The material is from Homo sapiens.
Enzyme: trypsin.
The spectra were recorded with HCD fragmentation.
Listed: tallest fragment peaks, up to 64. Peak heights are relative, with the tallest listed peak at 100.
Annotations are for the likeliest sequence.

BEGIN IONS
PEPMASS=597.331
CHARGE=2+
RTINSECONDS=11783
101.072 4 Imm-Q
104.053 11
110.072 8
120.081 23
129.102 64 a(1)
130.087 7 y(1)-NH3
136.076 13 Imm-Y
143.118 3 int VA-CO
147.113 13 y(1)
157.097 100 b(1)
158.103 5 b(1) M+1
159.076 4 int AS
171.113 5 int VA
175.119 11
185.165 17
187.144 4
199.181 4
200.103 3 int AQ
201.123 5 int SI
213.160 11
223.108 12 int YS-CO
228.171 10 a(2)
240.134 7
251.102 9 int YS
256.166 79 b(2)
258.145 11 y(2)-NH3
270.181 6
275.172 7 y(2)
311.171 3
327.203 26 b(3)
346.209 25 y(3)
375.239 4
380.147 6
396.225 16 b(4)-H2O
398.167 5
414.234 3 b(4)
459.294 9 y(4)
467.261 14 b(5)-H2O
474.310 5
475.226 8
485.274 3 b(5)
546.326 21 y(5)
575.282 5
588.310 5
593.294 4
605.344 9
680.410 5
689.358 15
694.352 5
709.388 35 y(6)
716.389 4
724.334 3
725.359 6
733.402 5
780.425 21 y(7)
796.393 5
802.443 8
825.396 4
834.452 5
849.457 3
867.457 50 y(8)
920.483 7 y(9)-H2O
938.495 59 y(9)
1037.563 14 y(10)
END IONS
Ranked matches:
1. [Carbamyl]-LVASAYSIAQK | 99%
Modifications: carbamylation on the N-terminus; Theoretical neutral mass: 1192.6452 Da